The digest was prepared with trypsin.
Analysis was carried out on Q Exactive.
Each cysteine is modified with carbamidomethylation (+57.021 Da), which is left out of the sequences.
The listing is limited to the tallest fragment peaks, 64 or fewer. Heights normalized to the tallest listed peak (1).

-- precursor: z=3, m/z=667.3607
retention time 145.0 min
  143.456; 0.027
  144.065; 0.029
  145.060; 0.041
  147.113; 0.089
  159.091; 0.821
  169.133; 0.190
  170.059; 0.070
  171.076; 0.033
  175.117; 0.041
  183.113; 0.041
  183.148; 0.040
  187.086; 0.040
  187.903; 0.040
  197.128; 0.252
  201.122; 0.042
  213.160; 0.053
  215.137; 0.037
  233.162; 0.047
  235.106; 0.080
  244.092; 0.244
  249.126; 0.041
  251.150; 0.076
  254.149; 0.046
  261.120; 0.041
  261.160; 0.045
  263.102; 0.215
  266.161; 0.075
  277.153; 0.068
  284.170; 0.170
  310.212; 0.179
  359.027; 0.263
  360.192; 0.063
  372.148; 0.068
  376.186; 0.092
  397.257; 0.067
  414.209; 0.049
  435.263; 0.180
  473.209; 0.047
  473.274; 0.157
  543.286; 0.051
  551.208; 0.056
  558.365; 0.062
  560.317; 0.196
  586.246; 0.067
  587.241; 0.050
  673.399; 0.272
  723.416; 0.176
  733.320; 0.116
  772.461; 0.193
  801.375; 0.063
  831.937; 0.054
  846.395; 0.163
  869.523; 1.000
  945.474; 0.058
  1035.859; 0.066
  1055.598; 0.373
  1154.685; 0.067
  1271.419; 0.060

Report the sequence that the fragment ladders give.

Since the precursor at m/z 667.3607 has charge 3+, its neutral mass is 1999.060 Da.

From the C-terminus, the y series, with water plus one proton (19.018) as its origin:
y1 147.113: +128.095 = K
y2 284.170: +137.057 = H
y3 397.257: +113.087 = L/I
y4 560.317: +163.060 = Y
y5 673.399: +113.082 = L/I
y6 772.461: +99.062 = V
y7 869.523: +97.062 = P
y8 1055.598: +186.075 = W
y9 1154.685: +99.087 = V
MH+ minus the last y ion: 845.38 = an open gap

With a proton (1.007) as the starting point, the b ladder from the N-terminus reads:
b 244.092: +243.085 = a gap that could be D + Q, or E + N, or G + W
b 372.148: +128.056 = Q
b 586.246: +214.098 = a gap that could be D + V
b 733.320: +147.074 = F
b 846.395: +113.075 = L/I
b 945.474: +99.079 = V

The steps fix (243.085 Da)Q(214.098 Da)FLVWPVLYLHK, where a mass stands for residues that they leave open. I and L are not distinguished.

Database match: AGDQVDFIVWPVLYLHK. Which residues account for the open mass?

- AGD: calculated 243.086, observed 243.085
- VD: calculated 214.095, observed 214.098
Whole peptide: calculated 1999.057 Da, measured 1999.060.

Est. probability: 99%
Fragment annotation: y(1) at 147.113; imm. W at 159.091; PV-CO internal at 169.133; PV internal at 197.128; IV internal at 213.160; FI-CO internal at 233.162; DF-CO internal at 235.106; b(3) at 244.092; LH internal at 251.150; FI internal at 261.160; DF internal at 263.102; y(2)-H2O at 266.161; LY internal at 277.153; y(2) at 284.170; PVL internal at 310.212; b(4) at 372.148; DFI internal at 376.186; y(3) at 397.257; YLH internal at 414.209; y(7)++ at 435.263; PVLY internal at 473.274; y(4)-NH3 at 543.286; y(4) at 560.317; b(6) at 586.246; y(5) at 673.399; PVLYLH internal at 723.416; b(7) at 733.320; y(6) at 772.461; b(8) at 846.395; y(7) at 869.523; b(9) at 945.474; y(8) at 1055.598; y(9) at 1154.685